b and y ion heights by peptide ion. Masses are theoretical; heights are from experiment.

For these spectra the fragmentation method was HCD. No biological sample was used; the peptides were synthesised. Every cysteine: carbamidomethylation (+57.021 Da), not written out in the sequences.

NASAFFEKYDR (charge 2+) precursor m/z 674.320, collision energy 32
175.1190 480 y(1)
186.0873 869 b(2)
273.1194 200 b(3)
290.1459 90 y(2)
344.1565 130 b(4)
429.2112 180 y(6) 2+
453.2092 280 y(3)
491.2249 70 b(5)
502.7455 360 y(7) 2+
538.2640 240 y(8) 2+
581.3042 450 y(4)
581.7800 649 y(9) 2+
587.2642 10 b(10) 2+
617.2986 290 y(10) 2+
638.2933 20 b(6)
710.3468 529 y(5)
767.3359 10 b(7)
857.4152 999 y(6)
1004.4836 939 y(7)
1058.4941 40 b(9)
1075.5208 679 y(8)
1162.5527 889 y(9)
1173.5211 50 b(10)
1233.5898 50 y(10)

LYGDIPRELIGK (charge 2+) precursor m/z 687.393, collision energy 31
147.1128 210 y(1)
204.1343 679 y(2)
277.1547 320 b(2)
317.2183 180 y(3)
334.1761 70 b(3)
406.7531 40 y(7) 2+
430.3024 40 y(4)
449.2031 360 b(4)
463.2951 210 y(8) 2+
472.7455 30 b(8) 2+
520.8086 20 y(9) 2+
529.2875 50 b(9) 2+
549.3193 310 y(10) 2+
562.2871 70 b(5)
630.8510 679 y(11) 2+
715.4461 30 y(6)
812.4988 829 y(7)
815.4410 20 b(7)
925.5829 330 y(8)
944.4836 130 b(8)
1040.6099 110 y(9)
1057.5676 280 b(9)
1097.6313 999 y(10)
1170.6517 380 b(10)
1227.6732 130 b(11)
1260.6947 190 y(11)

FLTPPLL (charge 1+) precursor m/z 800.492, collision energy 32
245.1860 20 y(2)
261.1598 30 b(2)
342.2387 130 y(3)
362.2074 10 b(3)
439.2915 999 y(4)
540.3392 50 y(5)

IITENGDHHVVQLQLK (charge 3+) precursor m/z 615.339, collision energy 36
147.1128 490 y(1)
227.1754 639 b(2)
260.1969 779 y(2)
328.2231 70 b(3)
388.2554 250 y(3)
482.8005 90 y(8) 2+
501.3395 340 y(4)
551.3300 280 y(9) 2+
629.3981 260 y(5)
637.3542 140 y(11) 2+
672.3387 90 b(12) 2+
694.3757 370 y(12) 2+
728.4665 460 y(6)
758.8970 160 y(13) 2+
809.4208 999 y(14) 2+
827.5349 460 y(7)
865.9628 230 y(15) 2+
964.5938 509 y(8)
1017.4749 60 b(9)
1101.6527 120 y(9)

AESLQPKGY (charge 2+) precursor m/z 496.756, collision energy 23
182.0812 60 y(1)
201.0870 569 b(2)
239.1026 60 y(2)
288.1190 170 b(3)
296.6581 10 y(5) 2+
367.1976 30 y(3)
396.7162 140 y(7) 2+
401.2031 110 b(4)
461.2375 40 y(8) 2+
464.2504 849 y(4)
529.2617 210 b(5)
592.3090 300 y(5)
705.3930 160 y(6)
754.4094 20 b(7)
792.4250 999 y(7)
811.4308 40 b(8)
921.4677 30 y(8)